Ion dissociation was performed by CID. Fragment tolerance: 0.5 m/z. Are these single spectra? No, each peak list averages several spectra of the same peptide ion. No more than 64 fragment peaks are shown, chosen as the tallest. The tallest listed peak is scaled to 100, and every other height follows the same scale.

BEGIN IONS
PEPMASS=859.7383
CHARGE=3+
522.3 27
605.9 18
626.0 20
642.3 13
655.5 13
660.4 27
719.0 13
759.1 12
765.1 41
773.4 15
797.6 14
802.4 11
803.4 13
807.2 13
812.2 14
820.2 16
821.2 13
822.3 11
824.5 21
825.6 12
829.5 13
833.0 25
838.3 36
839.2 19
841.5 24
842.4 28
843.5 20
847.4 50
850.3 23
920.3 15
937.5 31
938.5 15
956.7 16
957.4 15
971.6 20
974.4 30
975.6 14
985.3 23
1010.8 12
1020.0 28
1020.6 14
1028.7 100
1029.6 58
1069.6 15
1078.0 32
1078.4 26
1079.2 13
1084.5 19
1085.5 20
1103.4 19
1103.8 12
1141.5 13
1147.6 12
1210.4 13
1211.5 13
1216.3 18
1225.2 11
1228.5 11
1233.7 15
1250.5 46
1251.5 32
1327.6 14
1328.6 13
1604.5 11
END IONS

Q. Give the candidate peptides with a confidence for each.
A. IGDHVSGGDVFGSVFENSLFNDHK (high, 99%)

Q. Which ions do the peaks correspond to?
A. 660.4 y5, 773.4 y6, 974.4 y8, 1103.4 y9, 1250.5 y10, 626.0 y10^2, 719.0 y12^2, 956.7 y17^2, 985.3 y18^2, 1028.7 y19^2, 1078.0 y20^2, 765.1 y21^3, 522.3 b5, 838.3 b9, 937.5 b10, 1084.5 b11, 1141.5 b12, 1228.5 b13, 1327.6 b14, 802.4 b16^2, 1147.6 b22^2, 1216.3 b23^2, 642.3 y5-H2O, 842.4 y7-H2O, 957.4 y8-NH3, 1085.5 y9-H2O, 605.9 b13-H2O^2, 655.5 b14-H2O^2, 839.2 b9 M+1, 938.5 b10 M+1, 975.6 y8 M+1, 1251.5 y10 M+1, 1328.6 b14 M+1

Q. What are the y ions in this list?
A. y5, y6, y8, y9, y10, y12, y17, y18, y19, y20 and y21.